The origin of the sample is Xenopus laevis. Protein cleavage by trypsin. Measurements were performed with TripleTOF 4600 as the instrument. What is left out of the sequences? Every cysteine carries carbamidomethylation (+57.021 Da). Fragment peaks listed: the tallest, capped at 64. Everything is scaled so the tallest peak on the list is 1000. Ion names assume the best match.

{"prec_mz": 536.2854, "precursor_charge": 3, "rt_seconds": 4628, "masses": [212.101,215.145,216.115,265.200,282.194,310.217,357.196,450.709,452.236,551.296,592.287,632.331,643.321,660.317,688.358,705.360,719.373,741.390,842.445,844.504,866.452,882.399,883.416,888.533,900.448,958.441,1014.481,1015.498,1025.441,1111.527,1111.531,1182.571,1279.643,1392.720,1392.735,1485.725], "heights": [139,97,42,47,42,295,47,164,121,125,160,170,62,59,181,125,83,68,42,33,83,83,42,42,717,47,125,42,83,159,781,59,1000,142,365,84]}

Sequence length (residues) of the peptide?
Residue count: 15.

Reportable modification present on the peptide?
Modifications to report: none.

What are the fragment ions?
{"452.236": "y(4)", "551.296": "y(5)", "688.358": "y(6)", "900.448": "y(8)", "1014.481": "y(9)", "1111.527": "y(10)", "1182.571": "y(11)", "1279.643": "y(12)", "1392.720": "y(13)", "215.145": "b(2)", "883.416": "y(8)-17", "310.217": "b(3)-18", "660.317": "int PNPDHV"}

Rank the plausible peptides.
1. ITLPAPNPDHVGGYR [99%]

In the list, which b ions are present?
b2.

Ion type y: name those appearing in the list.
y4, y5, y6, y8, y9, y10, y11, y12 and y13.

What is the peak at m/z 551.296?
m/z 551.296 is assigned as y(5), that is, the last 5 residues (VGGYR), charge 1+.